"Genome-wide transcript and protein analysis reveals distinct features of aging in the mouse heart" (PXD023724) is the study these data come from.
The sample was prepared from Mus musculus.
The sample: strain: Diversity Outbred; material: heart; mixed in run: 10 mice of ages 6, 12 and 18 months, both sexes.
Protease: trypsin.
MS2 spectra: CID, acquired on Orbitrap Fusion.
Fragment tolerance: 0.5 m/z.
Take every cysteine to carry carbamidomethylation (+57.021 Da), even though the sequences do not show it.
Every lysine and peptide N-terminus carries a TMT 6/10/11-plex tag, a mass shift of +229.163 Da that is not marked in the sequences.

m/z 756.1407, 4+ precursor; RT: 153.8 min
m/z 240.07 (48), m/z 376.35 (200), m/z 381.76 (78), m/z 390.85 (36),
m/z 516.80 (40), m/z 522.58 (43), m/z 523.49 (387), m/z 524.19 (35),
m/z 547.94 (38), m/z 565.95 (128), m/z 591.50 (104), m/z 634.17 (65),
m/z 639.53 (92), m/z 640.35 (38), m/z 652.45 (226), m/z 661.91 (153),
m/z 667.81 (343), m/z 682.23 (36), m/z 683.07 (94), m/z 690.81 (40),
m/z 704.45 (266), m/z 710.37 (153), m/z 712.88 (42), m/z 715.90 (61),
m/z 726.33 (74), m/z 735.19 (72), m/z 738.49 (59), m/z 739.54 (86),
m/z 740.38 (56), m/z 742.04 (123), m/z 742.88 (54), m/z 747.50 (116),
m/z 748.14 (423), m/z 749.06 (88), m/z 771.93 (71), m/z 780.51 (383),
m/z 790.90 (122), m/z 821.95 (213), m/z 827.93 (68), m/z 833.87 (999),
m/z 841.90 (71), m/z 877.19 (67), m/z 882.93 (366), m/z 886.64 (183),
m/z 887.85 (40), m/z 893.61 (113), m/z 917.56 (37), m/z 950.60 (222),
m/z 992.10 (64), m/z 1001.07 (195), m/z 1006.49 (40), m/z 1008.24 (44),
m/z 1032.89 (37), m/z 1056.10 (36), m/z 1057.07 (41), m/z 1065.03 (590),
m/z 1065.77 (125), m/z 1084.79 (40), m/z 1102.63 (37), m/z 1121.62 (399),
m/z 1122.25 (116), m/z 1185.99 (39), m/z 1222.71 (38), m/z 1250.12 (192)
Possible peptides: {"RIEGGSSN[Deamidated]VFSMFEQTQIQEFK": 0.65, "anything else": 0.35}
Fragment matches:
m/z 240.07 (48) "?", m/z 376.35 (200) "y1", m/z 381.76 (78) "?", m/z 390.85 (36) "y4++",
m/z 516.80 (40) "?", m/z 522.58 (43) "?", m/z 523.49 (387) "y2", m/z 524.19 (35) "?",
m/z 547.94 (38) "?", m/z 565.95 (128) "b9++", m/z 591.50 (104) "?", m/z 634.17 (65) "?",
m/z 639.53 (92) "b10++", m/z 640.35 (38) "?", m/z 652.45 (226) "y3", m/z 661.91 (153) "?",
m/z 667.81 (343) "?", m/z 682.23 (36) "?", m/z 683.07 (94) "b11++", m/z 690.81 (40) "?",
m/z 704.45 (266) "?", m/z 710.37 (153) "?", m/z 712.88 (42) "?", m/z 715.90 (61) "?",
m/z 726.33 (74) "?", m/z 735.19 (72) "?", m/z 738.49 (59) "?", m/z 739.54 (86) "b12-H2O++",
m/z 740.38 (56) "?", m/z 742.04 (123) "?", m/z 742.88 (54) "?", m/z 747.50 (116) "?",
m/z 748.14 (423) "b12++", m/z 749.06 (88) "?", m/z 771.93 (71) "?", m/z 780.51 (383) "y4",
m/z 790.90 (122) "?", m/z 821.95 (213) "b13++", m/z 827.93 (68) "?", m/z 833.87 (999) "?",
m/z 841.90 (71) "?", m/z 877.19 (67) "?", m/z 882.93 (366) "?", m/z 886.64 (183) "b14++",
m/z 887.85 (40) "?", m/z 893.61 (113) "y5", m/z 917.56 (37) "?", m/z 950.60 (222) "b15++",
m/z 992.10 (64) "b16-H2O++", m/z 1001.07 (195) "b16++", m/z 1006.49 (40) "?", m/z 1008.24 (44) "?",
m/z 1032.89 (37) "?", m/z 1056.10 (36) "b17-H2O++", m/z 1057.07 (41) "?", m/z 1065.03 (590) "b17++",
m/z 1065.77 (125) "?", m/z 1084.79 (40) "?", m/z 1102.63 (37) "a9", m/z 1121.62 (399) "b18++",
m/z 1122.25 (116) "?", m/z 1185.99 (39) "?", m/z 1222.71 (38) "?", m/z 1250.12 (192) "b20++"